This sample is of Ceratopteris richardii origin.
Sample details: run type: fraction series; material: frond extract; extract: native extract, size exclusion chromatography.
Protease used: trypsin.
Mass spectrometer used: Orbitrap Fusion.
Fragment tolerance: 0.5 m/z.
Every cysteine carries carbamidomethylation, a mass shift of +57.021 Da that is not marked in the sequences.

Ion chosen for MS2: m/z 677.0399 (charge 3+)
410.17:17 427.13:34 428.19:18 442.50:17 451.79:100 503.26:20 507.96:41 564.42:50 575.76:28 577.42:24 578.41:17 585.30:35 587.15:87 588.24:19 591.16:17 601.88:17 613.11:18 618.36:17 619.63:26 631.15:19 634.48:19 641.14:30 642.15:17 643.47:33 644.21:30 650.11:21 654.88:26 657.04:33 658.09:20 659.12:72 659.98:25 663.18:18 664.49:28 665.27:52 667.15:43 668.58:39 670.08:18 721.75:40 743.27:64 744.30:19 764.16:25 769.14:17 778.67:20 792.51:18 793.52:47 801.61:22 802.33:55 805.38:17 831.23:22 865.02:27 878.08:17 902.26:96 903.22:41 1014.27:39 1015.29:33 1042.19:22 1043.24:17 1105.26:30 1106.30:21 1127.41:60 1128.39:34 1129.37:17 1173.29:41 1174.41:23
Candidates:
  GAANLPYTLLIPSSGAGLTGR	0.90
Molecular formula: C90H149N25O28
Explained intensity: 30%
Backbone bonds with an ion: 6 of 20
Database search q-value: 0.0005
Species: Ceratopteris richardii
Precursor neutral mass: 2028.098 Da
Stretches of unproven order: G1-L5, P6-L10, P12-S14, G15-A16, L18-R21
Explained peaks: 427.13: b5+ | 451.79: y10++ | 507.96: y11++ or b10++ | 564.42: b11++ or y12++ | 613.11: y7-H2O+ or b12++ | 631.15: y7+ | 670.08: b7-NH3+ | 764.16: b16++ | 792.51: b17++ | 802.33: y16++ | 902.26: y10+ | 903.22: y10+ M+1 | 1014.27: b10+ | 1127.41: b11+